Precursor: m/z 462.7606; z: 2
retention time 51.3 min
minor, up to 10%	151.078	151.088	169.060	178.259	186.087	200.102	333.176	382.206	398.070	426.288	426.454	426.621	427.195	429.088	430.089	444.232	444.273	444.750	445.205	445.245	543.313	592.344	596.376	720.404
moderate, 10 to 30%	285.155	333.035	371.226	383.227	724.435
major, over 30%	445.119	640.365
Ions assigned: [(333.176, "y3 +QSV"), (543.313, "y5 +PL"), (640.365, "y6 +P"), (186.087, "b2 +GQ"), (285.155, "b3 +V"), (382.206, "b4 +P"), (592.344, "b6 +PL"), (720.404, "b7 +Q"), (169.060, "b2-17")]
Possible identities:
#1 GQVPPLQSV [0.99]
Modified residues: none
Monoisotopic mass: 923.5076 Da
Precursor error: -1.1 ppm
Source protein: Arf-GAP domain and FG repeat-containing protein 2 (AGFG2, O95081)
Position in protein: 339-347
Taxon: Homo sapiens

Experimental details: Species of origin: Homo sapiens. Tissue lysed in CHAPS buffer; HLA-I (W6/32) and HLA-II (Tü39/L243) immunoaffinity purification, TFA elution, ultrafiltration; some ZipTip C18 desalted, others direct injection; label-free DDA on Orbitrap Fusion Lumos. Recorded for this sample: material: brain tumor tissue; clinical group: medulloblastoma; extract: HLA class I immunoprecipitation (W6/32). Sample preparation did not include digestion with a protease. Peptides were fragmented with CID and the spectra were recorded on Orbitrap Fusion Lumos.